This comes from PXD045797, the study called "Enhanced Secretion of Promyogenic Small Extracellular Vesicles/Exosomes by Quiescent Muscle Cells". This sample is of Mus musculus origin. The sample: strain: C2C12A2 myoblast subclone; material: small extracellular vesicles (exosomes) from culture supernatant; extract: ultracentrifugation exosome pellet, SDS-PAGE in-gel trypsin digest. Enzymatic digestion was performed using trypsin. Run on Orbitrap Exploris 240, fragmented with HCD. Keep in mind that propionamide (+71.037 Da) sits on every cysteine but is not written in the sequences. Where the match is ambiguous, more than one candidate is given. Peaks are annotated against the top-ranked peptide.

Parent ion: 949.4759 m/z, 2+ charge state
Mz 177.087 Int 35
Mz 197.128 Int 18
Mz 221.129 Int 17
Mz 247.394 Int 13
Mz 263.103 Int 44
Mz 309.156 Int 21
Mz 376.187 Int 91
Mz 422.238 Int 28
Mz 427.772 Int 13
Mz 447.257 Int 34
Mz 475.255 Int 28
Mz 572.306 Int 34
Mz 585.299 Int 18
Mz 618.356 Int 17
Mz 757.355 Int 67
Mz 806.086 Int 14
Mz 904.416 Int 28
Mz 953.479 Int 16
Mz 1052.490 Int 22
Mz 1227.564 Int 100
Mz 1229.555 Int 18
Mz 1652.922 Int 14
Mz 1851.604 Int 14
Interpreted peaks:
* 177.087 = y2
* 1227.564 = y11
* 263.103 = b2
* 376.187 = b3
* 475.255 = b4
* 572.306 = b5
* 447.257 = a4
* 197.128 = internal-VP
* 309.156 = internal-PPN
* 422.238 = internal-PPNL
* 585.299 = internal-PPNLY
* 618.356 = internal-PVPPNL
Match: FDLVPVPPNLYGDFFTG
Confidence: strong
Lower-ranked matches: none
Theoretical neutral mass: 1896.9298 Da; Precursor mass error: +3.9 ppm; Bonds covered: 6 of 16; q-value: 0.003; Observed mass: 1896.937 Da; Termini: one end was not made by the enzyme